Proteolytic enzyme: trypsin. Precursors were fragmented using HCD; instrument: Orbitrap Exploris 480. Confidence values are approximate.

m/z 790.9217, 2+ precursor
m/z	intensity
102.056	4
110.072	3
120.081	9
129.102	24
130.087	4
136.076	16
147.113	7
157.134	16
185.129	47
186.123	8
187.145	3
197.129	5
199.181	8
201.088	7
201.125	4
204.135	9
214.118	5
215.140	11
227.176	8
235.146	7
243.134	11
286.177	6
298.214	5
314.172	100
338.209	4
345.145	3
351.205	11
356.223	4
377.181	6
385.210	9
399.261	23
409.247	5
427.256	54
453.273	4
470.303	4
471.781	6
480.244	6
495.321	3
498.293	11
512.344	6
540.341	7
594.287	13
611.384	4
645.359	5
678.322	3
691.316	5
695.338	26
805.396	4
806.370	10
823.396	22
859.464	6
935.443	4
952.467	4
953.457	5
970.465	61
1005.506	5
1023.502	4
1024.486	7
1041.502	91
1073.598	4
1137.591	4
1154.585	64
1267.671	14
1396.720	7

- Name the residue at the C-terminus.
  Lysine, symbol K.

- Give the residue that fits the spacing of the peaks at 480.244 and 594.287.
  A difference of 114.043 is observed; it matches asparagine (N), residue mass 114.043.

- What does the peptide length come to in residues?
  The peptide has 14 residues.

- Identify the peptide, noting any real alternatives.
  LAEIIAFQTNEFGK (prob. 99%)

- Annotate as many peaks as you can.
  102.056 → imm. E
120.081 → imm. F
129.102 → y1-H2O
130.087 → y1-NH3
147.113 → y1
157.134 → a2
185.129 → b2
186.123 → y2-H2O
199.181 → II-CO internal
201.088 → AE internal
204.135 → y2
215.140 → EI-CO internal
227.176 → II internal
243.134 → EI internal
286.177 → a3
298.214 → IIA internal
314.172 → b3
351.205 → y3
377.181 → FQT internal
399.261 → a4
409.247 → b4-H2O
427.256 → b4
480.244 → y4
512.344 → a5
540.341 → b5
594.287 → y5
695.338 → y6
806.370 → y7-NH3
823.396 → y7
970.465 → y8
1041.502 → y9
1154.585 → y10
1267.671 → y11
1396.720 → y12

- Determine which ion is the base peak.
  m/z 314.172 corresponds to b3, i.e. the first 3 residues (LAE), charge 1+.

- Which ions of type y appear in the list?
  y1, y2, y3, y4, y5, y6, y7, y8, y9, y10, y11 and y12.

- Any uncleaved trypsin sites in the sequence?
  There are none.